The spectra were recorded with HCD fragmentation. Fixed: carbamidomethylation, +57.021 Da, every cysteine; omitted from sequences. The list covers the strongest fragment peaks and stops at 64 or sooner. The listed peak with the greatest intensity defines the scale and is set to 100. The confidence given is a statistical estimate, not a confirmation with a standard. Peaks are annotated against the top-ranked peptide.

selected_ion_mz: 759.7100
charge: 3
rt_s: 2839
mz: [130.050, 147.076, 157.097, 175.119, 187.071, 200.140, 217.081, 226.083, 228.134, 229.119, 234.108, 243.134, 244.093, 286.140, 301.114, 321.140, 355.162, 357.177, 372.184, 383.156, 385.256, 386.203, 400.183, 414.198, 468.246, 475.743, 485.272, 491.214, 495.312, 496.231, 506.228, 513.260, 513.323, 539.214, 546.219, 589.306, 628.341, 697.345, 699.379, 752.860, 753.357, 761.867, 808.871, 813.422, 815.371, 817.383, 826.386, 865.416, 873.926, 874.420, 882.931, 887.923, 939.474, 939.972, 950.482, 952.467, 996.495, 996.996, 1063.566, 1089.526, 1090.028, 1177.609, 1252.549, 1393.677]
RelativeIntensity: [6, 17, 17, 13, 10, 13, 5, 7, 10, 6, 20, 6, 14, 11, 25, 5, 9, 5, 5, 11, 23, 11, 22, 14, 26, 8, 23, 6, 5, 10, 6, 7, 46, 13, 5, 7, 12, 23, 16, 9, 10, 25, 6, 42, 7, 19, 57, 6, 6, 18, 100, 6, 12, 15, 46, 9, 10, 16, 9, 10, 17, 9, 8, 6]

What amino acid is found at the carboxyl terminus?
R = arginine.

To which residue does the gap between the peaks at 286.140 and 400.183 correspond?
For a gap of 114.043, the match is asparagine (N), with residue mass 114.043.

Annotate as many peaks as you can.
y1 = 175.119, y3 = 385.256, y5 = 628.341, y6 = 699.379, y7 = 813.422, y8 = 950.482, y8(2+) = 475.743, y9 = 1063.566, y10 = 1177.609, y10(2+) = 589.306, y12 = 1393.677, y12(2+) = 697.345, y13(2+) = 761.867, y14(2+) = 826.386, y15(2+) = 882.931, y16(2+) = 939.474, y17(2+) = 996.495, y19(2+) = 1089.526, b2 = 157.097, b3 = 286.140, b4 = 400.183, y13-H2O(2+) = 752.860, y13-NH3(2+) = 753.357, y14-H2O(2+) = 817.383, y15-H2O(2+) = 873.926, y15-NH3(2+) = 874.420, b4-NH3 = 383.156, internal GE = 187.071, internal NI-CO = 200.140, internal ES = 217.081, internal EN-H2O = 226.083, internal NI = 228.134, internal LE = 243.134, internal EN = 244.093, internal GEN = 301.114, internal ENI = 357.177, internal GENI = 414.198, y16(2+) M+1 = 939.972, y17(2+) M+1 = 996.996, y19(2+) M+1 = 1090.028

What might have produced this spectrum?
VGENILEESENLHNADQPLR - 99%